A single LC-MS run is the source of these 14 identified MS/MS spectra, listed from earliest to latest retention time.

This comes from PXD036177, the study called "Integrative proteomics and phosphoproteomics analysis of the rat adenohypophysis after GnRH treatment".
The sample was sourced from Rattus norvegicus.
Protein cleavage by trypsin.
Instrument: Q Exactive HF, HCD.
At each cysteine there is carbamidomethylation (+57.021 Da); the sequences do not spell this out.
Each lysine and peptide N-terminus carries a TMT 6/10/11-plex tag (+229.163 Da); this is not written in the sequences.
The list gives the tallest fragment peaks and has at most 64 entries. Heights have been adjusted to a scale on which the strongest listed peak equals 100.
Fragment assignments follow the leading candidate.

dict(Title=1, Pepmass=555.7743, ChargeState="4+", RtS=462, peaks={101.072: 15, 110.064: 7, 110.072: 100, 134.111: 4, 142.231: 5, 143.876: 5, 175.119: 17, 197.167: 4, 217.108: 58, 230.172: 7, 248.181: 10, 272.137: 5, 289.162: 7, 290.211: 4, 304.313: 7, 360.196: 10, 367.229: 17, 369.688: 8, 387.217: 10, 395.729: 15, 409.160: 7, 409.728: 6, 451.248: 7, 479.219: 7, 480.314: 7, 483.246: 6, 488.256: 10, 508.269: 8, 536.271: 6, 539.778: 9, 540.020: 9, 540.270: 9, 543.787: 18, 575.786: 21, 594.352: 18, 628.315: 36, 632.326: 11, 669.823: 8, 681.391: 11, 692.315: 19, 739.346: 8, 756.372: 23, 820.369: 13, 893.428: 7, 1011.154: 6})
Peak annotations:
110.07	immonium H
628.32	y6-CH4SO
756.37	b11-NH3²⁺
575.79	b8²⁺
692.32	y6
594.35	b3
367.23	b1
175.12	y1
101.07	immonium Q
820.37	y7
681.39	b4
632.33	b9²⁺
488.26	y4
360.20	y3
540.27	b7²⁺
480.31	b2
230.17	tag ion
893.43	y8-CH4SO
479.22	y8²⁺
289.16	y2
409.73	b5²⁺
483.25	b6²⁺
272.14	y2-NH3
Candidates, best first:
- HLNSHM[Oxidation]NALHQGM[Oxidation]QANR (near certain)
PTMs: oxidation on M6 and oxidation on M13
Molecular formula: C87[13C]4H147N32[15N]O28S2

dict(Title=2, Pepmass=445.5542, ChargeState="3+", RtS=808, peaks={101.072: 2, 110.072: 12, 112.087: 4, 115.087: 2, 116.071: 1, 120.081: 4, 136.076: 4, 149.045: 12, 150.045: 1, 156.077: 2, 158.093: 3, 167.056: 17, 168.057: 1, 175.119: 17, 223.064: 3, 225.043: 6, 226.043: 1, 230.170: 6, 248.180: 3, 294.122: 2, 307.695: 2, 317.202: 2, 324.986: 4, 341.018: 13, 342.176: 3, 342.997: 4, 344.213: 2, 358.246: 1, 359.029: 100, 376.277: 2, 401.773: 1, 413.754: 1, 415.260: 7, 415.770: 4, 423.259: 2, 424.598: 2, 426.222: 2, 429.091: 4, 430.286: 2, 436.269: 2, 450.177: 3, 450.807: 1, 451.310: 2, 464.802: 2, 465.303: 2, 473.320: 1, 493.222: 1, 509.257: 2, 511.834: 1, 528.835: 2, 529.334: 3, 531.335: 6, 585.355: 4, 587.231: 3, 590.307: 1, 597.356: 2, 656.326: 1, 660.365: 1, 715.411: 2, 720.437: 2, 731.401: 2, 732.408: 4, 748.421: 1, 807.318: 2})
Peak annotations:
175.12	y1
110.07	immonium H
230.17	tag ion
136.08	immonium Y
112.09	immonium R-NH3
585.36	b4
450.18	y3
158.09	y1-NH3
587.23	y4
294.12	y4²⁺
731.40	b5-NH3
807.32	y6
344.21	b1
748.42	b5
Candidates, best first:
- NALGYHCDR (near certain)
PTMs: only the fixed ones
Molecular formula: C53[13C]4H88N17[15N]O17S

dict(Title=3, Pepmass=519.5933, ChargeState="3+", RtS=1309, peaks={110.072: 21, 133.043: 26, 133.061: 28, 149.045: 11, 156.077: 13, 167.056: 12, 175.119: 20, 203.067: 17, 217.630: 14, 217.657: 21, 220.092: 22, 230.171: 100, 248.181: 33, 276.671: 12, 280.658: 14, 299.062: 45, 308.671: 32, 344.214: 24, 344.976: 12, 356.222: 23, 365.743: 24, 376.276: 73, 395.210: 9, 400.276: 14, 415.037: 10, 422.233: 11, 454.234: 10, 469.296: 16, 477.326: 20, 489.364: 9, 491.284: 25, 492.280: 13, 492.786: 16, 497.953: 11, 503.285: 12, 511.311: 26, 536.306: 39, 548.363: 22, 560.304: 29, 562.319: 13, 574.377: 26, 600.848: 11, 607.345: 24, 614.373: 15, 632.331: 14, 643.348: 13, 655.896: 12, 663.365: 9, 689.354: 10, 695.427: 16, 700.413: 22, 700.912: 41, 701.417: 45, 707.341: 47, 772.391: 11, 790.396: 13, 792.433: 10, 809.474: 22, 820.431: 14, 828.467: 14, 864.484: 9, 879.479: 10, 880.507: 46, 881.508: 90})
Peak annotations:
230.17	tag ion
376.28	y1
536.31	y2
133.04	immonium C(cam)
607.35	y3
632.33	b3
790.40	b5
503.29	b2
772.39	b5-H2O
689.35	b4
Candidates, best first:
- CIEGTCACK (very likely)
PTMs: only the fixed ones
Molecular formula: C57[13C]8H111N15[15N]2O20S3

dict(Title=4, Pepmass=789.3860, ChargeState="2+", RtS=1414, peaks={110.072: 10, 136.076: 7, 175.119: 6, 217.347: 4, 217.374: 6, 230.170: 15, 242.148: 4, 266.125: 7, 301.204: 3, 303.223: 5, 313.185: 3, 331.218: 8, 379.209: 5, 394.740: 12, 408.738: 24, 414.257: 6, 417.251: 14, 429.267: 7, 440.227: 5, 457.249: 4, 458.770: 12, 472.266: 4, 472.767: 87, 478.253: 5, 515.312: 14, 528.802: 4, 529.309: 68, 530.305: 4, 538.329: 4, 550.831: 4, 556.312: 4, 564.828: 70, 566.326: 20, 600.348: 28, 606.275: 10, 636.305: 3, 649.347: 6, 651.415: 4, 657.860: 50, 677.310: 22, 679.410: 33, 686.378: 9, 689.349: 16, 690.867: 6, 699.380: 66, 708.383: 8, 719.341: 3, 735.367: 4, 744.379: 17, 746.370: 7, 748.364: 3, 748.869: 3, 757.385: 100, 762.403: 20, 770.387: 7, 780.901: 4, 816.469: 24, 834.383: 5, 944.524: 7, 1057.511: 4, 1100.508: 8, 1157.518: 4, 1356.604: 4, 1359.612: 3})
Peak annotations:
757.39	prec-CH4SO²⁺
744.38	y6
230.17	tag ion
331.22	b1
1100.51	y10
770.39	b6-CH4SO
414.26	b2-CH4SO
175.12	y1
440.23	y4-NH3
303.22	a1
834.38	b6
478.25	b2
457.25	y4
1057.51	b8-CH4SO
Candidates, best first:
- TM[Oxidation]PGSDWTPNAR (very likely)
PTMs: oxidation on M2
Molecular formula: C64[13C]4H105N18[15N]O22S

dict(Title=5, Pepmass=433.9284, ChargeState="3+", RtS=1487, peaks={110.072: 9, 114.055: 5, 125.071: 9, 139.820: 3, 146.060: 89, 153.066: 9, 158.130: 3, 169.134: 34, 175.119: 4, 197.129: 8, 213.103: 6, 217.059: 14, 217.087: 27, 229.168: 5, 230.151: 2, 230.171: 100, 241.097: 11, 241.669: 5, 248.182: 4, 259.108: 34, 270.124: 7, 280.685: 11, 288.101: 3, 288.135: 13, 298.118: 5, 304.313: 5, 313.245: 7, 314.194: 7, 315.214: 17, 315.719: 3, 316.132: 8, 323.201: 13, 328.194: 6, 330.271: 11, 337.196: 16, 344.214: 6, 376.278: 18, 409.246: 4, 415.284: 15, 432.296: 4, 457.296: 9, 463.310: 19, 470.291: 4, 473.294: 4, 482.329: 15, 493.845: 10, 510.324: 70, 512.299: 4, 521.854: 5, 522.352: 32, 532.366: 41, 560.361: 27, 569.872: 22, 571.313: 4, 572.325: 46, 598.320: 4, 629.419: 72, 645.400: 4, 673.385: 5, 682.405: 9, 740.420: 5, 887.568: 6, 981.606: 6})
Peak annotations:
230.17	tag ion
572.33	b3
560.36	y3
463.31	y2
376.28	y1
280.69	y3²⁺
457.30	b2
344.21	b1
740.42	b5
Candidates, best first:
- NLDPAPSK (very likely)
PTMs: only the fixed ones
Molecular formula: C52[13C]8H100N12[15N]2O17

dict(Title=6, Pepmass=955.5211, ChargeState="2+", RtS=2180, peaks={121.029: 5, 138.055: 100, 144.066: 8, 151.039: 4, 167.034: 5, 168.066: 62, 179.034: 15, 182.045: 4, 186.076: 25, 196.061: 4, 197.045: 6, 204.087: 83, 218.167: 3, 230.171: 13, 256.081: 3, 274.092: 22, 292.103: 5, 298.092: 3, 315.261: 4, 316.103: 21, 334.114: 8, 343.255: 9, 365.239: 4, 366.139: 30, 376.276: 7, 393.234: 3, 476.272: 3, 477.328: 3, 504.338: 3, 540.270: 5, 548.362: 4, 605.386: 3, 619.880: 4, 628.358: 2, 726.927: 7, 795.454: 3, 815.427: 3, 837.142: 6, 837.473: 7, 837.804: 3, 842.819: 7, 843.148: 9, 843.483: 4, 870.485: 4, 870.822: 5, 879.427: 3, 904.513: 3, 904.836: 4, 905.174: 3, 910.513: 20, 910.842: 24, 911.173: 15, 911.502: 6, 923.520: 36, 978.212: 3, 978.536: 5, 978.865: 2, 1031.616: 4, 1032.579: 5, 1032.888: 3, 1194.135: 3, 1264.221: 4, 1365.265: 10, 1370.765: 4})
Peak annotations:
923.52	prec-CH4SO²⁺
230.17	tag ion
376.28	y1
540.27	b2
1031.62	y7
548.36	y3
365.24	a1
1370.77	y10
815.43	b5-CH4SO
393.23	b1
476.27	b2-CH4SO
879.43	b5
477.33	y2
628.36	y9-H2O²⁺
Candidates, best first:
- YM[Oxidation]PQNPCIIATK (very likely)
PTMs: oxidation on M2
Molecular formula: C79[13C]8H142N18[15N]2O23S2

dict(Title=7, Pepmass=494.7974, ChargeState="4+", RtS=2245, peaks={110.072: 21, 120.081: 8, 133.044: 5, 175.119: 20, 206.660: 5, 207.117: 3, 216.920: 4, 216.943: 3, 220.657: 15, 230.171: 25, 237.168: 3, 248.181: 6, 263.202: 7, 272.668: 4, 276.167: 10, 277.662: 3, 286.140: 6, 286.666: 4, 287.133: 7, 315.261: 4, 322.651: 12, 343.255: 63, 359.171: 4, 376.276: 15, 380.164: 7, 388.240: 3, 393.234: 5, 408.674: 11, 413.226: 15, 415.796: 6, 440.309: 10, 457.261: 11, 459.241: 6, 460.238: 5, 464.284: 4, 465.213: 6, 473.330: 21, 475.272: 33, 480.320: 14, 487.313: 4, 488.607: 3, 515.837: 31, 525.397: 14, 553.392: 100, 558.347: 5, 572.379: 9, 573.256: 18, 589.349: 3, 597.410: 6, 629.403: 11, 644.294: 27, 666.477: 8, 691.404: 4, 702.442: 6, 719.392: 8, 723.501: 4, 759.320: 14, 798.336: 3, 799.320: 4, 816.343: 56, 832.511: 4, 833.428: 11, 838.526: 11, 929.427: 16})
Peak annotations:
475.27	b3
515.84	y5²⁺
230.17	tag ion
473.33	y2
376.28	y1
480.32	y4²⁺
457.26	b3-H2O
629.40	y7²⁺
572.38	y6²⁺
719.39	b5
120.08	immonium F
415.80	y3²⁺
558.35	AEK internal
359.17	PFN internal
388.24	b2
237.17	y2²⁺
Candidates, best first:
- SASPFNLAEKPK (very likely)
PTMs: only the fixed ones
Molecular formula: C82[13C]12H153N18[15N]3O24

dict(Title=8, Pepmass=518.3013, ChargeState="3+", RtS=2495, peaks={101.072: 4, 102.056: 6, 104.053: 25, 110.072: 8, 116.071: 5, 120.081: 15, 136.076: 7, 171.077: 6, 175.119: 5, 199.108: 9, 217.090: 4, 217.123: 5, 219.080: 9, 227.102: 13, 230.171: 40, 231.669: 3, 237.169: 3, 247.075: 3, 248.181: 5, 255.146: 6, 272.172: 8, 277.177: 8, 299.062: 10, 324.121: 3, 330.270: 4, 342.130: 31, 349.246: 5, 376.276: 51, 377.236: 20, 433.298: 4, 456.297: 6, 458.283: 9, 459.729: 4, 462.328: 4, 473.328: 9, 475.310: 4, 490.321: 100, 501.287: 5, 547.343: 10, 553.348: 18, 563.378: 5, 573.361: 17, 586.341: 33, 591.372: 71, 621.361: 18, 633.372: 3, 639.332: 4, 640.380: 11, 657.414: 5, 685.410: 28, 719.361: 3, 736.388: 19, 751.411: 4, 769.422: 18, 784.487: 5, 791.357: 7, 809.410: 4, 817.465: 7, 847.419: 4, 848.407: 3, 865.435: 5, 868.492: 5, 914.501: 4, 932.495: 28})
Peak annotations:
230.17	tag ion
586.34	b3
685.41	b4
769.42	y7
553.35	y5
640.38	y6
458.28	b2
272.17	y2
277.18	y5²⁺
456.30	y4
102.06	immonium E
255.15	y2-NH3
657.41	a4
868.49	y8
175.12	y1
751.41	y7-H2O
101.07	immonium Q
Candidates, best first:
- LDQVVESPAIPR (near certain)
PTMs: only the fixed ones
Molecular formula: C66[13C]4H118N17[15N]O21
Probably co-isolated: FITPEDMNK (3+), giving y1 376.28, b2 490.32, b3 591.37, y3 621.36, y4 736.39, b5 817.47, y5 865.44, b6 932.50

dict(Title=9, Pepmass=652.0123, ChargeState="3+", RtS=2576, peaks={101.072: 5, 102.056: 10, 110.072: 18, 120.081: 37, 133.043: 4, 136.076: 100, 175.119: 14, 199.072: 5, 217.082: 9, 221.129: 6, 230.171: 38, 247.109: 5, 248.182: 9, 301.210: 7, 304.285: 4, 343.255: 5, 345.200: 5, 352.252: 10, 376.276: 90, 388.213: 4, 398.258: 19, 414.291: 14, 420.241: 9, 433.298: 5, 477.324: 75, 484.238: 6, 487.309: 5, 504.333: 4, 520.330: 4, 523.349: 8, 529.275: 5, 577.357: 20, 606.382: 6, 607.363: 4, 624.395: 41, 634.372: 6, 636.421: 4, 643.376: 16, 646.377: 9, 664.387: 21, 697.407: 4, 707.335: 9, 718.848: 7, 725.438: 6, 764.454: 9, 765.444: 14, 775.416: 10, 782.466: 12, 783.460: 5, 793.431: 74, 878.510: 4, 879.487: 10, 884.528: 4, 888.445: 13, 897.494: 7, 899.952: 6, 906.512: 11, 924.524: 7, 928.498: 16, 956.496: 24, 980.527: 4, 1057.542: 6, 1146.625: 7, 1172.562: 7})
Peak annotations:
136.08	immonium Y
376.28	y1
477.32	y2
793.43	b5
624.40	y3
230.17	tag ion
120.08	immonium F
956.50	b6
664.39	b4
577.36	b3
928.50	a6
765.44	y5-NH3
414.29	b2
782.47	y5
102.06	immonium E
775.42	b5-H2O
879.49	y6-H2O
764.45	y5-H2O
646.38	b4-H2O
217.08	SE internal
897.49	y6
1172.56	b8
301.21	b1
725.44	y4
1057.54	b7
606.38	y3-H2O
199.07	SE-H2O internal
607.36	y3-NH3
980.53	y7-H2O
Candidates, best first:
- ALYSEYTDGTFTK (near certain)
PTMs: only the fixed ones
Molecular formula: C84[13C]8H138N16[15N]2O28

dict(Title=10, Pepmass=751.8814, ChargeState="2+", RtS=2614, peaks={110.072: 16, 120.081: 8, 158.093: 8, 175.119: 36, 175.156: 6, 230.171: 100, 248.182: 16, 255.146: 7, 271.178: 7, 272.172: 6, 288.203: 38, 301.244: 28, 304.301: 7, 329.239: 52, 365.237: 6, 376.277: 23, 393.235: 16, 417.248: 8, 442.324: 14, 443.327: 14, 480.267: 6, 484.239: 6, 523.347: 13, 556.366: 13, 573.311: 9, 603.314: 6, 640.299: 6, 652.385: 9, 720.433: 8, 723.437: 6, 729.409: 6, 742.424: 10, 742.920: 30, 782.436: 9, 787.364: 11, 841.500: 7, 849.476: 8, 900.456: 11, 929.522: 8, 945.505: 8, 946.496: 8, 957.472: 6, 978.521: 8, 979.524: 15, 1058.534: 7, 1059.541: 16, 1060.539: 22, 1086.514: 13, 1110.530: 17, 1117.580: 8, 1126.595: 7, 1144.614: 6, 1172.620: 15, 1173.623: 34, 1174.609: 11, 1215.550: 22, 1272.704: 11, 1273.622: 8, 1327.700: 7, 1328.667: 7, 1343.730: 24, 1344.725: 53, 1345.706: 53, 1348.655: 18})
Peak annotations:
230.17	tag ion
288.20	y2
175.12	y1
1215.55	b8
1110.53	y9
393.24	b1
1086.51	b7
787.36	b4
900.46	b5
417.25	y3
158.09	y1-NH3
120.08	immonium F
271.18	y2-NH3
480.27	b2
640.30	b3
365.24	a1
603.31	y5
957.47	b6
Candidates, best first:
- YSCFLGEELR (near certain)
PTMs: only the fixed ones
Molecular formula: C64[13C]4H104N15[15N]O20S

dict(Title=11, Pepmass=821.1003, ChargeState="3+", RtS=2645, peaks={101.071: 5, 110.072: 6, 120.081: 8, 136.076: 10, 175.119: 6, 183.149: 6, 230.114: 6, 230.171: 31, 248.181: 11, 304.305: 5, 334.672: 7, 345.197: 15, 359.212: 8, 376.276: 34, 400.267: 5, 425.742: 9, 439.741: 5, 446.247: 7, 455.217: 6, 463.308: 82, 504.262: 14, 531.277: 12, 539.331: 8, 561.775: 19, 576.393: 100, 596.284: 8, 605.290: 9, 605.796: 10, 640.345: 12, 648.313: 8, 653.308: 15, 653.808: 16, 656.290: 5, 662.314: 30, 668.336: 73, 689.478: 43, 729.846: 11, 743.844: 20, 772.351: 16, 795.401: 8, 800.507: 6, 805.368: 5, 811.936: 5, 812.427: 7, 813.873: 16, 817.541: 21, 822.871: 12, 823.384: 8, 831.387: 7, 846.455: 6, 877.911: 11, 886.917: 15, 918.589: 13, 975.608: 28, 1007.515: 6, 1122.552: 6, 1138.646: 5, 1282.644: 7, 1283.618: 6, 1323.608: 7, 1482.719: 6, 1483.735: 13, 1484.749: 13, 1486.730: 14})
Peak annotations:
576.39	y3
463.31	y2
668.34	b3
689.48	y4
376.28	y1
230.17	tag ion
662.31	b9²⁺
975.61	y7
817.54	y5
743.84	b10²⁺
561.78	b7²⁺
772.35	b11²⁺
653.81	b9-NH3²⁺
813.87	b12-H2O²⁺
345.20	b1
653.31	b9-H2O²⁺
886.92	b13²⁺
504.26	b6²⁺
918.59	y6
531.28	b2
822.87	b12²⁺
640.35	a3
877.91	b13-H2O²⁺
136.08	immonium Y
605.80	b8²⁺ M+1
605.29	b8²⁺
596.28	b8-H2O²⁺
1323.61	b9
334.67	b3²⁺
110.07	immonium H
455.22	PLED internal
1007.52	b6
230.11	TQ internal
800.51	y5-NH3
1122.55	b7
101.07	immonium Q
400.27	y5-H2O²⁺
656.29	PLEDSN internal
439.74	b5²⁺
Candidates, best first:
- DWHPLEDSNYGTQIISK (near certain)
PTMs: only the fixed ones
Molecular formula: C105[13C]8H171N25[15N]2O34

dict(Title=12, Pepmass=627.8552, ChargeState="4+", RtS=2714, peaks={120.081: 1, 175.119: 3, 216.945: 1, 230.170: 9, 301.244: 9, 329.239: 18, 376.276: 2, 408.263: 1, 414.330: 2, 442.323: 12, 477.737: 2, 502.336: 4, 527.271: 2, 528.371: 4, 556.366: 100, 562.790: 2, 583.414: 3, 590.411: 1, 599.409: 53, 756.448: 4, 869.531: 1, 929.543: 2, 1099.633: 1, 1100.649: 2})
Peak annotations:
230.17	tag ion
376.28	y1
562.79	b8²⁺
527.27	b7²⁺
477.74	b6²⁺
590.41	y3
408.26	y5²⁺
Candidates, best first:
- IHECGQVAVLDIEPQTLK (very likely)
PTMs: only the fixed ones
Molecular formula: C105[13C]8H188N26[15N]2O33S

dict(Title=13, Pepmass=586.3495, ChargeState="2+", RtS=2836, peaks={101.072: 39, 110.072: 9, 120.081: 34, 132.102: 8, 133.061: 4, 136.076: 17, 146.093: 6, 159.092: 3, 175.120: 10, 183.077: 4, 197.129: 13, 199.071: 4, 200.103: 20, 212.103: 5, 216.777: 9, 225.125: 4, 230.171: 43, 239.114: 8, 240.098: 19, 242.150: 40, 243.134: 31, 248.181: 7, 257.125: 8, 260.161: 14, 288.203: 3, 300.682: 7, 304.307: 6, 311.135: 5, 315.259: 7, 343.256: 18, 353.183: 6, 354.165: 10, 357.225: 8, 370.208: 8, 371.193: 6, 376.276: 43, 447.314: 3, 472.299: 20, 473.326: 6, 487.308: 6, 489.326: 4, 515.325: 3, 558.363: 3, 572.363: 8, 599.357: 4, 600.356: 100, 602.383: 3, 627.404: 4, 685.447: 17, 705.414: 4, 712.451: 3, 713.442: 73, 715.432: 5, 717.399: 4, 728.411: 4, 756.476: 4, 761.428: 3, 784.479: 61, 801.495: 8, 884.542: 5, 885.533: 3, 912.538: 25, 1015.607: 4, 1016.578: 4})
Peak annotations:
600.36	b3
713.44	b4
784.48	b5
230.17	tag ion
242.15	y2-H2O
101.07	immonium Q
243.13	y2-NH3
912.54	b6
200.10	AQ internal
472.30	b2
343.26	b1
685.45	a4
260.16	y2
572.36	a3
257.13	QQ internal
132.10	y1
370.21	y3-H2O
315.26	a1
371.19	y3-NH3
884.54	a6
Candidates, best first:
- IEQIAQQL (near certain)
PTMs: only the fixed ones
Molecular formula: C49[13C]4H91N12[15N]O16

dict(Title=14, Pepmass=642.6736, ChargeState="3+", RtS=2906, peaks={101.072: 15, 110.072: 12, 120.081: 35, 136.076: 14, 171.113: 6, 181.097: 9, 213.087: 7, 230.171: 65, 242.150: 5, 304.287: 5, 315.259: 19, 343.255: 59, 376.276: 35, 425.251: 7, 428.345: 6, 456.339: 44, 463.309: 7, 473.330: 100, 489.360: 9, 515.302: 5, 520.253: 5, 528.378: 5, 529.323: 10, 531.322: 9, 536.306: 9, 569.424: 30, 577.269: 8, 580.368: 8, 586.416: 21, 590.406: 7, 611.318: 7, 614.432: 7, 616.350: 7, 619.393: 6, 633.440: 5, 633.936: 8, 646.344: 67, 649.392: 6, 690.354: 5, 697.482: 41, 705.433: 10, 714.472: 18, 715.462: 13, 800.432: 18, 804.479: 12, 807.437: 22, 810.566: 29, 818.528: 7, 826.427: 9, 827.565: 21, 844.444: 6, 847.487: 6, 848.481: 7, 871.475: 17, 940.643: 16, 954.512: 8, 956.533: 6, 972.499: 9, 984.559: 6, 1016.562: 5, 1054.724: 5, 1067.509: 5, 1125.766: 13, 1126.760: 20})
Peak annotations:
646.34	b4
230.17	tag ion
120.08	immonium F
807.44	y8
101.07	immonium Q
110.07	immonium H
972.50	b7
531.32	b3
826.43	b6-H2O
954.51	y9
425.25	y4
611.32	y6
844.44	b6
Candidates, best first:
- MGLDPTQFPVGEHGIV (very likely)
PTMs: only the fixed ones
Molecular formula: C84[13C]4H137N20[15N]O25S